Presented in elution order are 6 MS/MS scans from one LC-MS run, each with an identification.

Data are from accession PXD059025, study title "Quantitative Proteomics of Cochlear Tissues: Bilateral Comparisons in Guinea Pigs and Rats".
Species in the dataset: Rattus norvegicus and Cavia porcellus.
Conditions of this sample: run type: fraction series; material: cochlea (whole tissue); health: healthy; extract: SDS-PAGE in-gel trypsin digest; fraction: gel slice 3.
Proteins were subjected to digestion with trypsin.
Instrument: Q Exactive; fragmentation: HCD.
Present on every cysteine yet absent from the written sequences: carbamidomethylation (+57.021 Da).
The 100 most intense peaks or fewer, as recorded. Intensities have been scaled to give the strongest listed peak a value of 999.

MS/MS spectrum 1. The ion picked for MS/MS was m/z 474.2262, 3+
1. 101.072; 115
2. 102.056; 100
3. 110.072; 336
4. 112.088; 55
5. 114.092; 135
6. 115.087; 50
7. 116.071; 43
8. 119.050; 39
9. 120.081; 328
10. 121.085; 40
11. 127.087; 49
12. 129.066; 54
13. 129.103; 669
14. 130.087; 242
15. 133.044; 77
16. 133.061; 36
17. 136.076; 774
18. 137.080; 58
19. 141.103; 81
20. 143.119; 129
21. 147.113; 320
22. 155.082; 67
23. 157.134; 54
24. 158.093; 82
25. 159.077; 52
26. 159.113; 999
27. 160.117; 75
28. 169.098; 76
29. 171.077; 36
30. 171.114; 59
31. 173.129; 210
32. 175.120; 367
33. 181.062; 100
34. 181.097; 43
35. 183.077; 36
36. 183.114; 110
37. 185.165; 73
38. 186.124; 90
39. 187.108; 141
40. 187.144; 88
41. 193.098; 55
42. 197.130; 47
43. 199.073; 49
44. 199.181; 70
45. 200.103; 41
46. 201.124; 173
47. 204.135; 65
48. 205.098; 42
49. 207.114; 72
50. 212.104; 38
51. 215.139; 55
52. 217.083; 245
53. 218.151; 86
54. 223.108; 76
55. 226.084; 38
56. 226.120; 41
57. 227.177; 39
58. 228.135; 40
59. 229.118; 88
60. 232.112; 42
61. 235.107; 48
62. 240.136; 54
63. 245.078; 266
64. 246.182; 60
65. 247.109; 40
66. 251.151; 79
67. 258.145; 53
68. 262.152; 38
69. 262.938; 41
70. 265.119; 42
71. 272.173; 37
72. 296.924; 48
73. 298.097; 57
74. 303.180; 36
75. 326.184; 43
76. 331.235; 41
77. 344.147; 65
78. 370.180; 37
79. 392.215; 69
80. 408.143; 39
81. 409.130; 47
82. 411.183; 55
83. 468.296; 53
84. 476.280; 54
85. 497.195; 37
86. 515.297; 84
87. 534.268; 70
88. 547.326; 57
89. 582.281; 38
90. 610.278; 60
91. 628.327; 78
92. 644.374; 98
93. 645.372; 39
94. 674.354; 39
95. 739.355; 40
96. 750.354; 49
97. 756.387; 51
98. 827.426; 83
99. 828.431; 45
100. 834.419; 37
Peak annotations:
* 147.113 = y1 +K
* 218.151 = y2 +A
* 331.235 = y3 +L
* 468.296 = y4 +H
* 628.327 = y5 +C
* 756.387 = y6 +Q
* 827.426 = y7 +A
* 187.108 = b2 +SV
* 129.103 = y1-H2O
* 130.087 = y1-NH3
* 201.124 = y2-NH3
* 739.355 = y6-NH3
* 370.180 = y6-NH3++
* 169.098 = b2-H2O
* 159.113 = a2
* 344.147 = int(VDE)
* 408.143 = int(DEY)
* 411.183 = int(CHL)
* 497.195 = int(AQCH)
* 101.072 = imm. Q
* 102.056 = imm. E
* 110.072 = imm. H
* 133.044 = imm. C(cam)
* 136.076 = imm. Y
* 137.080 = imm. Y iso1
* 160.117 = a2 iso1
* 828.431 = y7 iso1
Candidates:
* SVDEYAQCHLAK (confidence 99%)
Cleavages seen: 8 of 11
Residues whose order the peaks leave open: S1-V2, D3-Y5

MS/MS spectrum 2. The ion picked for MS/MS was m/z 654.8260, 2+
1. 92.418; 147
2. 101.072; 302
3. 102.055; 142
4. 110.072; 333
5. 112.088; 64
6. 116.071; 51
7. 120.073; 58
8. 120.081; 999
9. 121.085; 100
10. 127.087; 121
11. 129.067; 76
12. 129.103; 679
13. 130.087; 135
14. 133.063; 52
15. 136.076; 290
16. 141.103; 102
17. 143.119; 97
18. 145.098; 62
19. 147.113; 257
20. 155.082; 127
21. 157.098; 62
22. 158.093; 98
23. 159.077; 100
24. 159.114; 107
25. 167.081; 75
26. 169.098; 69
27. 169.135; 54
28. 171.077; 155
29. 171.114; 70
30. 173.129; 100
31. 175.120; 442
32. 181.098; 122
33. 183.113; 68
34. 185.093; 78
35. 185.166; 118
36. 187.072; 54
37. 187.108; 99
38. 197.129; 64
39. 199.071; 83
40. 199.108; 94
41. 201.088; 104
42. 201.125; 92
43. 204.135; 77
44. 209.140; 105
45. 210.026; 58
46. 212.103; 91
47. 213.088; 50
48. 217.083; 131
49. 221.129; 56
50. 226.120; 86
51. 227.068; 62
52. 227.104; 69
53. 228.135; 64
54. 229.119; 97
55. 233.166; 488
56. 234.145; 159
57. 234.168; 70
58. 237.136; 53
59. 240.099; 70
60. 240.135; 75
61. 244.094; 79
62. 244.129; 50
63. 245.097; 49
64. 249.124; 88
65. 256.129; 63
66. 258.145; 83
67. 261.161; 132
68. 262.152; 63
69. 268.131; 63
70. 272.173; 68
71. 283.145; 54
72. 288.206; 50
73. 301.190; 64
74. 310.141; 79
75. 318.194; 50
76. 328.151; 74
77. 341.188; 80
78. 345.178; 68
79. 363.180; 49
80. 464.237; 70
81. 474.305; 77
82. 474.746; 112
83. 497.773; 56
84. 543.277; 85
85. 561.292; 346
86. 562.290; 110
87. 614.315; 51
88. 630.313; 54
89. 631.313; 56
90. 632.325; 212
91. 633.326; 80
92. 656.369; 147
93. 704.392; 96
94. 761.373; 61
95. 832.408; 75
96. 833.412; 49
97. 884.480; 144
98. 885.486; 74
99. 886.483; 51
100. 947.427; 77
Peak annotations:
* 147.113 = y1 +K
* 234.145 = y2 +S
* 464.237 = y4 +TE
* 561.292 = y5 +P
* 632.325 = y6 +A
* 761.373 = y7 +E
* 832.408 = y8 +A
* 947.427 = y9 +D
* 261.161 = b2 +LF
* 129.103 = y1-H2O
* 130.087 = y1-NH3
* 345.178 = y3-H2O
* 543.277 = y5-H2O
* 614.315 = y6-H2O
* 233.166 = a2
* 310.141 = int(PTE-H2O)
* 328.151 = int(PTE)
* 102.055 = imm. E
* 120.081 = imm. F
* 121.085 = imm. F iso1
* 234.168 = a2 iso1
* 562.290 = y5 iso1
* 633.326 = y6 iso1
* 833.412 = y8 iso1
Candidates:
* LFTDAEAPTESK (confidence 99%)
Cleavages seen: 9 of 11
Residues whose order the peaks leave open: L1-F2, T9-E10

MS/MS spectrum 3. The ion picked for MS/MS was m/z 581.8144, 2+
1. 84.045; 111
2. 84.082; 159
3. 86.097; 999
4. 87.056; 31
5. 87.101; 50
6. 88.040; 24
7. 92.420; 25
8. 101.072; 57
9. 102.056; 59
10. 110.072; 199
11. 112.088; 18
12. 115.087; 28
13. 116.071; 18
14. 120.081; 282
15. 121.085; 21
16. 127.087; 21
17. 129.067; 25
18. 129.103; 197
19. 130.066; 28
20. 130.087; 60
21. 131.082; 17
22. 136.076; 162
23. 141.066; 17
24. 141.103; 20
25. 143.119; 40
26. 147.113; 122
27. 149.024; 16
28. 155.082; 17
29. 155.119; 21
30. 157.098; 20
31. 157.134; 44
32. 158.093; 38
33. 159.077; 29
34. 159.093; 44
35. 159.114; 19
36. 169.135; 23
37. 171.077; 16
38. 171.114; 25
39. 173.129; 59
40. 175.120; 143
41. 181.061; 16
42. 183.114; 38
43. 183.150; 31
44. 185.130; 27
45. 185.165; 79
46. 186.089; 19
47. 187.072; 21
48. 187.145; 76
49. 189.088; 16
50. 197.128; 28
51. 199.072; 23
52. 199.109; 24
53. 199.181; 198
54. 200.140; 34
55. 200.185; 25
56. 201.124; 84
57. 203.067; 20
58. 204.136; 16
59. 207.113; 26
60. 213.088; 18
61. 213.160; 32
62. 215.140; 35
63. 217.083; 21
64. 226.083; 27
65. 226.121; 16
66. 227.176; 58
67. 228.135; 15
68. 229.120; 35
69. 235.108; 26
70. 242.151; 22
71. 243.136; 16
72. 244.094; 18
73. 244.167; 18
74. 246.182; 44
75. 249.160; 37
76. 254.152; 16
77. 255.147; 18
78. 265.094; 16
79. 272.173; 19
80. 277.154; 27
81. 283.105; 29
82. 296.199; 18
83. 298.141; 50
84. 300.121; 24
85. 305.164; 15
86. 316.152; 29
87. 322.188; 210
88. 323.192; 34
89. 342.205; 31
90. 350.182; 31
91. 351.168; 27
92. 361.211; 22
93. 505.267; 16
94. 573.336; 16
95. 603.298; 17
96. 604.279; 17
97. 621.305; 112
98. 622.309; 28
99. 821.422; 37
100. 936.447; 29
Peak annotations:
* 175.120 = y1 +R
* 322.188 = y2 +F
* 621.305 = y5 +PSD
* 821.422 = y7 +SL
* 936.447 = y8 +D
* 227.176 = b2 +LL
* 342.205 = b3 +D
* 158.093 = y1-NH3
* 305.164 = y2-NH3
* 603.298 = y5-H2O
* 604.279 = y5-NH3
* 199.181 = a2
* 173.129 = int(SL-CO)
* 183.114 = int(SL-H2O)
* 201.124 = int(SL)
* 203.067 = int(DS)
* 229.120 = int(LD)
* 298.141 = int(LDS-H2O)
* 300.121 = int(PSD)
* 316.152 = int(LDS)
* 86.097 = imm. L/I
* 88.040 = imm. D
* 112.088 = imm. R-NH3
* 120.081 = imm. F
* 87.101 = imm. L/I iso1
* 121.085 = imm. F iso1
* 200.185 = a2 iso1
* 323.192 = y2 iso1
* 622.309 = y5 iso1
Candidates:
* LLDSLPSDFR (confidence 98%)
Cleavages seen: 5 of 9
Residues whose order the peaks leave open: S4-L5, P6-D8

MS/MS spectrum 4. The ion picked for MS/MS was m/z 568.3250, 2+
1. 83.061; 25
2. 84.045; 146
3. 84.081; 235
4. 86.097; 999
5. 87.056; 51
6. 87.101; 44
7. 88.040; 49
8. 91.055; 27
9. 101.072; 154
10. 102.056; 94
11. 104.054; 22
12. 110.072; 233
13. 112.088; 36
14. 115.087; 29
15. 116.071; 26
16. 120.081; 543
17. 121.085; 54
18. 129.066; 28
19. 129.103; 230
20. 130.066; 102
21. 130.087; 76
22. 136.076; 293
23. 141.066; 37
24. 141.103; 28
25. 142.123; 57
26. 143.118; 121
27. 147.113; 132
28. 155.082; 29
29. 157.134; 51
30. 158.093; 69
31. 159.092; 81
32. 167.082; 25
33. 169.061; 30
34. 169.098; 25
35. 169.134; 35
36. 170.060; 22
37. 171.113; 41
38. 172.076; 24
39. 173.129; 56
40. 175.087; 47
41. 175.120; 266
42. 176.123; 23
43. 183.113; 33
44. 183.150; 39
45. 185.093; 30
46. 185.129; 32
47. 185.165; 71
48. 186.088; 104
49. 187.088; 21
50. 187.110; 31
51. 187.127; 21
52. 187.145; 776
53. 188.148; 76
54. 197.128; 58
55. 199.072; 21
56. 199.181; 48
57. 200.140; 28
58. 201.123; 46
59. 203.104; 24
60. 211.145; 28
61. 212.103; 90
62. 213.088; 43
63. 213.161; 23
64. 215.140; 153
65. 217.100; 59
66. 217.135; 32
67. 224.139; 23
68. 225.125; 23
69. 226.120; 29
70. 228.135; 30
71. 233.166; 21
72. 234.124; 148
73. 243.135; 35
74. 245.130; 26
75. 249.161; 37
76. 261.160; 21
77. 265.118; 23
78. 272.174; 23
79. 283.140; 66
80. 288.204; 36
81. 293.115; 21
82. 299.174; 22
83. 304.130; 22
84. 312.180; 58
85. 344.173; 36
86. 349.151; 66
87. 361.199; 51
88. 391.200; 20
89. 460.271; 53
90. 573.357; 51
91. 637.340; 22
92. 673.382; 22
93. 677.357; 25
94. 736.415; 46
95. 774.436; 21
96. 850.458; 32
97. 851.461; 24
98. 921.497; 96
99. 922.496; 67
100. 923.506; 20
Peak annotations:
* 175.120 = y1 +R
* 361.199 = y2 +W
* 460.271 = y3 +V
* 573.357 = y4 +L
* 736.415 = y5 +Y
* 850.458 = y6 +N
* 921.497 = y7 +A
* 215.140 = b2 +TI
* 158.093 = y1-NH3
* 344.173 = y2-NH3
* 197.128 = b2-H2O
* 187.145 = a2
* 299.174 = int(IAN)
* 349.151 = int(ANY)
* 391.200 = int(NYL)
* 86.097 = imm. L/I
* 87.056 = imm. N
* 112.088 = imm. R-NH3
* 136.076 = imm. Y
* 159.092 = imm. W
* 87.101 = imm. L/I iso1
* 176.123 = y1 iso1
* 188.148 = a2 iso1
* 851.461 = y6 iso1
* 922.496 = y7 iso1
* 923.506 = y7 iso2
Candidates:
* TIANYLVWR (confidence 99%)
Cleavages seen: 7 of 8
Residues whose order the peaks leave open: T1-I2

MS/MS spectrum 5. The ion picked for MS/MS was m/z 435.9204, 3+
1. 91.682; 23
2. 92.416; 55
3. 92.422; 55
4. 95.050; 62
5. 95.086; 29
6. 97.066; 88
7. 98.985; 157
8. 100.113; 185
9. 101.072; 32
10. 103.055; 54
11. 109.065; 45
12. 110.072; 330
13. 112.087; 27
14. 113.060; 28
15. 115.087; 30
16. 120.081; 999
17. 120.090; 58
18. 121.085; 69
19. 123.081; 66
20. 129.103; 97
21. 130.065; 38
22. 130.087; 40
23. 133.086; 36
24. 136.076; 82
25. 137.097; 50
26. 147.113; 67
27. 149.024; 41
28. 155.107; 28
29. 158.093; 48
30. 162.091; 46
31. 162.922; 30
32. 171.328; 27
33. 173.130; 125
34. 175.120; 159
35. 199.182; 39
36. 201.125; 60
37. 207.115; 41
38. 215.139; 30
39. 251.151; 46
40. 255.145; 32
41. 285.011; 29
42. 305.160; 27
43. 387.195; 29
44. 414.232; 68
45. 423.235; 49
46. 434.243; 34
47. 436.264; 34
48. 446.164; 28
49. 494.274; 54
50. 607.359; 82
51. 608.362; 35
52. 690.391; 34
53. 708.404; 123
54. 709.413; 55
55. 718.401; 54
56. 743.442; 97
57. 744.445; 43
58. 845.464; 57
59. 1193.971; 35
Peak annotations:
* 175.120 = y1 +R
* 423.235 = y3 +TF
* 494.274 = y4 +A
* 607.359 = y5 +L
* 708.404 = y6 +T
* 845.464 = y7 +H
* 158.093 = y1-NH3
* 305.160 = y2-NH3
* 690.391 = y6-H2O
* 414.232 = y7-H2O++
* 207.115 = a2
* 173.130 = int(SL-CO)
* 201.125 = int(SL)
* 215.139 = int(TL)
* 251.151 = int(LH)
* 110.072 = imm. H
* 112.087 = imm. R-NH3
* 120.081 = imm. F
* 121.085 = imm. F iso1
* 608.362 = y5 iso1
* 709.413 = y6 iso1
Candidates:
* FSLLHTLATFR (confidence 99%)
Cleavages seen: 6 of 10
Residues whose order the peaks leave open: F1-L4, T9-F10

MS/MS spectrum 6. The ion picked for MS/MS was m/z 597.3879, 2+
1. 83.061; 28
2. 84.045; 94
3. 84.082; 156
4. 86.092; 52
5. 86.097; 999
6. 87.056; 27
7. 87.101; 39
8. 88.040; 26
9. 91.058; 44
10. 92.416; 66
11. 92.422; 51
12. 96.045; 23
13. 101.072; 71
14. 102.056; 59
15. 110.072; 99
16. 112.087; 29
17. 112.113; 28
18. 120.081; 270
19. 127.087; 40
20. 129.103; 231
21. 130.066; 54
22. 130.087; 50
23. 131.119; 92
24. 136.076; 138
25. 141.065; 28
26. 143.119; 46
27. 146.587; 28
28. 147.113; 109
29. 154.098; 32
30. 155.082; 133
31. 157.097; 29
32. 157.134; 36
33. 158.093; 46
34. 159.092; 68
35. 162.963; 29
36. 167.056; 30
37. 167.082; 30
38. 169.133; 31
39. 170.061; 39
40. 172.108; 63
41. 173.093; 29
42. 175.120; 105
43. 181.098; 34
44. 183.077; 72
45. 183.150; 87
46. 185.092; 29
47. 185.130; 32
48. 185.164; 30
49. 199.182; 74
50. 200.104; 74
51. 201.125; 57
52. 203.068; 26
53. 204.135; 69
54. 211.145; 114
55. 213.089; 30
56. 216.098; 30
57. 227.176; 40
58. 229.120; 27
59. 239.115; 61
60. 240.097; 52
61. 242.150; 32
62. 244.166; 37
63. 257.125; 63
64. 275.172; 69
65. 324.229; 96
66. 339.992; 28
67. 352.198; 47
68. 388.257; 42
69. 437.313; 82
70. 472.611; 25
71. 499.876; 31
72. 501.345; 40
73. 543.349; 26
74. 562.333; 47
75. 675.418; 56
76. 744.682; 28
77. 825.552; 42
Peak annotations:
* 147.113 = y1 +K
* 204.135 = y2 +G
* 275.172 = y3 +A
* 388.257 = y4 +L
* 501.345 = y5 +I
* 200.104 = b2 +QA
* 257.125 = b3 +G
* 129.103 = y1-H2O
* 130.087 = y1-NH3
* 183.077 = b2-NH3
* 239.115 = b3-H2O
* 240.097 = b3-NH3
* 352.198 = b4-H2O
* 562.333 = b6-H2O
* 675.418 = b7-H2O
* 101.072 = a1
* 172.108 = a2
* 242.150 = int(AGL)
* 324.229 = int(LPL)
* 437.313 = int(LPLI)
* 84.045 = imm. Q-NH3
* 84.082 = imm. K-NH3
* 86.097 = imm. L/I
* 87.101 = imm. L/I iso1
Candidates:
* QAGLPLIILAGK (confidence 99%)
Cleavages seen: 7 of 11
Residues whose order the peaks leave open: Q1-A2, L4-I7